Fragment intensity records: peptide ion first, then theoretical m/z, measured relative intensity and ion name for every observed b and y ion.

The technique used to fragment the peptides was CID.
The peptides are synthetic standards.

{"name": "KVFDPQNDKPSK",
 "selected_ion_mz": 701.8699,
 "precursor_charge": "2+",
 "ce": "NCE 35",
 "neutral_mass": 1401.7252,
 "productMz": [913.474, 490.266, 944.447, 459.293, 1072.542, 637.822, 588.288, 457.241, 331.198, 1175.569, 472.727, 585.301, 628.817, 344.685, 536.775, 587.319, 1274.638, 574.320, 829.420, 1028.501],
 "intensity": [100, 67, 29, 21, 17, 14, 11, 10, 7, 7, 6, 4, 3, 2, 2, 2, 2, 1, 1, 1],
 "assignment": ["y8", "b4", "b8", "y4", "b9", "y11++", "y10++", "y8++", "y3", "y10", "b8++", "b10++", "b11++", "y6++", "b9++", "b5", "y11", "y5", "b7", "y9"]}

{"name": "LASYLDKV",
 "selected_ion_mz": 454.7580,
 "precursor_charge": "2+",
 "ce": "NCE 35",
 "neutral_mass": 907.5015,
 "productMz": [724.388, 185.128, 791.430, 474.292, 637.356, 361.208, 795.425, 663.335, 272.160, 246.181, 362.697, 396.219, 548.308, 435.224],
 "intensity": [100, 33, 18, 17, 13, 10, 10, 7, 6, 5, 5, 5, 5, 3],
 "assignment": ["y6", "b2", "b7", "y4", "y5", "y3", "y7", "b6", "b3", "y2", "y6++", "b7++", "b5", "b4"]}

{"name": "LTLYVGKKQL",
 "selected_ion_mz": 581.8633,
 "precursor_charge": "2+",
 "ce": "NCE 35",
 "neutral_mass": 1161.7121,
 "productMz": [573.372, 525.321, 474.797, 516.350, 672.440, 835.504, 903.566, 948.588, 388.255, 418.255, 491.286, 215.139, 260.160, 590.355, 775.471, 328.223, 336.724, 452.287, 647.376, 1049.635, 1031.625],
 "intensity": [100, 84, 78, 46, 44, 41, 34, 15, 14, 14, 11, 9, 7, 5, 5, 4, 3, 3, 2, 2, 1],
 "assignment": ["y5", "y9++", "y8++", "y4", "y6", "y7", "b8", "y8", "y3", "y7++", "b4", "b2", "y2", "b5", "b7", "b3", "y6++", "b8++", "b6", "y9", "b9"]}

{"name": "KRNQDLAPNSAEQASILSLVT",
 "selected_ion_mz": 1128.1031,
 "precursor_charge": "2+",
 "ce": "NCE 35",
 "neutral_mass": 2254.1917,
 "productMz": [1068.574, 826.453, 1019.040, 962.498, 642.332, 1060.589, 918.982, 755.416, 1429.753, 1037.549, 1324.660, 862.440, 1195.618, 1523.756, 1452.719, 762.382, 805.898, 923.506, 1613.875, 1723.872, 931.546, 1500.790, 1610.788],
 "intensity": [100, 68, 51, 38, 30, 30, 27, 19, 19, 16, 16, 14, 14, 14, 8, 5, 5, 5, 5, 5, 3, 3, 3],
 "assignment": ["b20++", "b7", "b19++", "b18++", "b5", "y10", "b17++", "b6", "y14", "b9", "b12", "b16++", "b11", "b14", "b13", "b14++", "b15++", "b8", "y16", "b16", "y9", "y15", "b15"]}

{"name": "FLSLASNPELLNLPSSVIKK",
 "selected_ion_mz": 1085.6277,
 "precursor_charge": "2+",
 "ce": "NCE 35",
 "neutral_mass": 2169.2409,
 "productMz": [1437.868, 758.477, 985.604, 955.552, 1098.688, 1638.943, 871.561, 1412.778, 1551.911, 855.493, 1211.772, 819.975, 912.035, 719.437, 733.388, 1185.651, 1340.815, 1709.980, 532.313, 1299.694, 487.360, 670.911, 1012.094, 1012.575, 388.292, 574.392, 776.459, 959.483, 1072.567, 348.192, 549.848, 619.345, 661.424, 830.441, 1509.831, 1896.048, 1683.895, 1782.964],
 "intensity": [100, 62, 36, 24, 20, 18, 17, 15, 15, 14, 14, 12, 10, 6, 6, 6, 6, 6, 5, 5, 4, 4, 4, 4, 3, 3, 3, 3, 3, 2, 2, 2, 2, 2, 2, 2, 1, 1],
 "assignment": ["y13", "y7", "y9", "y18++", "y10", "y15", "y8", "b13", "y14", "y16++", "y11", "y15++", "y17++", "y13++", "b7", "b11", "y12", "y16", "b5", "b12", "y4", "y12++", "y19++", "b19++", "y3", "y5", "y14++", "b9", "b10", "b3", "y10++", "b6", "y6", "b8", "b14", "b18", "b16", "b17"]}

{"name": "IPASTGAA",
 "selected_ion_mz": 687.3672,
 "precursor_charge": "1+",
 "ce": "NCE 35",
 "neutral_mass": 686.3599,
 "productMz": [574.283, 598.320, 527.282, 470.261, 369.213, 282.181, 406.193, 211.144, 319.161, 477.230, 218.114],
 "intensity": [100, 97, 36, 32, 23, 17, 15, 7, 4, 4, 2],
 "assignment": ["y7", "b7", "b6", "b5", "b4", "b3", "y5", "b2", "y4", "y6", "y3"]}

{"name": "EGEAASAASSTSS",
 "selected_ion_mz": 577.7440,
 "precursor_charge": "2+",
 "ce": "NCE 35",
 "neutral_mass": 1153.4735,
 "productMz": [687.294, 468.194, 539.231, 697.300, 458.188, 616.257, 610.268, 774.326, 381.162, 545.220, 962.406, 387.151, 768.337, 193.082, 294.130, 839.374, 1049.438],
 "intensity": [100, 68, 57, 46, 36, 36, 32, 32, 29, 29, 18, 11, 11, 7, 7, 7, 7],
 "assignment": ["b8", "y5", "y6", "y8", "b5", "b7", "y7", "b9", "y4", "b6", "b11", "b4", "y9", "y2", "y3", "y10", "b12"]}

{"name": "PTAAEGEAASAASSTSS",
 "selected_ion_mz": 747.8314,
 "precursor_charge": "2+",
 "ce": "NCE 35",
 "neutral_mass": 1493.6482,
 "productMz": [1027.469, 697.300, 798.363, 956.432, 539.231, 468.194, 885.395, 610.268, 656.289, 839.374, 727.326, 1114.501, 768.337, 1025.438, 470.225, 1154.481, 1201.533, 381.162, 1302.581, 270.145, 294.130, 341.182, 968.417, 1225.518],
 "intensity": [100, 91, 87, 57, 43, 40, 40, 36, 36, 36, 34, 28, 25, 21, 13, 9, 9, 8, 8, 4, 4, 4, 4, 4],
 "assignment": ["b12", "y8", "b9", "b11", "y6", "y5", "b10", "y7", "b7", "y10", "b8", "b13", "y9", "y12", "b5", "y13", "b14", "y4", "b15", "b3", "y3", "b4", "y11", "y14"]}

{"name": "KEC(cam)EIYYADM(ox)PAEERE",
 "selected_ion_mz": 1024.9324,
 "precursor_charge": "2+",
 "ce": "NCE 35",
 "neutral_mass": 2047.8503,
 "productMz": [1172.493, 877.372, 730.337, 1389.563, 1226.499, 1063.436, 986.429, 823.365, 660.302, 1057.466, 1319.528, 433.204, 951.406, 1502.647, 960.885, 1616.661, 562.247, 633.284, 547.218, 1791.720, 529.237, 1631.689, 304.162, 1487.618, 1745.703, 418.175, 532.222, 695.285, 896.364, 1920.763],
 "intensity": [100, 94, 64, 48, 47, 39, 30, 26, 21, 19, 19, 17, 15, 11, 9, 8, 7, 6, 5, 5, 4, 4, 3, 3, 3, 2, 2, 2, 2, 2],
 "assignment": ["b9", "y7", "y6", "y11", "y10", "y9", "b7", "b6", "b5", "b8", "b10", "y3", "b15++", "y12", "y15++", "b13", "y4", "y5", "b4", "y14", "b8++", "y13", "y2", "b12", "b14", "b3", "y9++", "y11++", "y14++", "y15"]}

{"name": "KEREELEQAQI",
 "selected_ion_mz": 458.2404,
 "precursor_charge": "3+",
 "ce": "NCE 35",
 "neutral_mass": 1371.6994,
 "productMz": [621.310, 557.280, 521.762, 393.211, 260.160, 785.415, 132.102, 543.289, 672.331],
 "intensity": [100, 85, 13, 5, 4, 3, 2, 2, 2],
 "assignment": ["b10++", "b9++", "b8++", "b6++", "y2", "b6", "y1", "b4", "b5"]}